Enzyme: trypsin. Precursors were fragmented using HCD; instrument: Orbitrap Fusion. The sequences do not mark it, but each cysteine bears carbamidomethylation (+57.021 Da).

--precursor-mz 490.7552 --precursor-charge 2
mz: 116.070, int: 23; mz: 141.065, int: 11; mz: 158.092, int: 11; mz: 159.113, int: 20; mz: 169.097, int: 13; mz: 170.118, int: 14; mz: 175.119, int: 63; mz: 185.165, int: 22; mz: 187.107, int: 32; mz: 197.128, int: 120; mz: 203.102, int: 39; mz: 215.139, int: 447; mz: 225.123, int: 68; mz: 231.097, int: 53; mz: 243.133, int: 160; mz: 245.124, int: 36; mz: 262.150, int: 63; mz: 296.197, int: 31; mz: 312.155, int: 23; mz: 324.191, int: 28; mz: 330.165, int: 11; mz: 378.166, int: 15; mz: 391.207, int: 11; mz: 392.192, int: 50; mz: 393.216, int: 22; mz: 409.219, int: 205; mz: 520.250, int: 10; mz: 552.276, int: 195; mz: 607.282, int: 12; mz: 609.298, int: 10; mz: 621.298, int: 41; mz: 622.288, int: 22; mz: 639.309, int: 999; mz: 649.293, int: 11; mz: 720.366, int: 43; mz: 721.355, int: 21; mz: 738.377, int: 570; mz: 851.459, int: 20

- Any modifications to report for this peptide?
  Yes. The peptide carries the following: methylation on E5.

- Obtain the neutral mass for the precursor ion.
  The m/z less the proton mass (1.00728), all multiplied by 2, is 979.496 Da.

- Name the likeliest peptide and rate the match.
  ELVSE[Methyl]FSR (90%)

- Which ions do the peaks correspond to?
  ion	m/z
y1	175.119
y2	262.150
y3	409.219
y4	552.276
y5	639.309
y6	738.377
y7	851.459
b2	243.133
y1-NH3	158.092
y2-NH3	245.124
y3-H2O	391.207
y3-NH3	392.192
y5-H2O	621.298
y5-NH3	622.288
y6-H2O	720.366
y6-NH3	721.355
b2-H2O	225.123
b3-H2O	324.191
a2	215.139
int. VS-CO	159.113
int. VS-H2O	169.097
int. VS	187.107
int. SE[Methyl]-CO	203.102
int. SE[Methyl]	231.097
int. VSE[Methyl]-H2O	312.155
int. VSE[Methyl]	330.165
int. SE[Methyl]F	378.166

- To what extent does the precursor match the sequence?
  The calculated m/z equals 490.7560; accordingly, the error equals -1.6 ppm.

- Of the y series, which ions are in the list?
  y1, y2, y3, y4, y5, y6 and y7.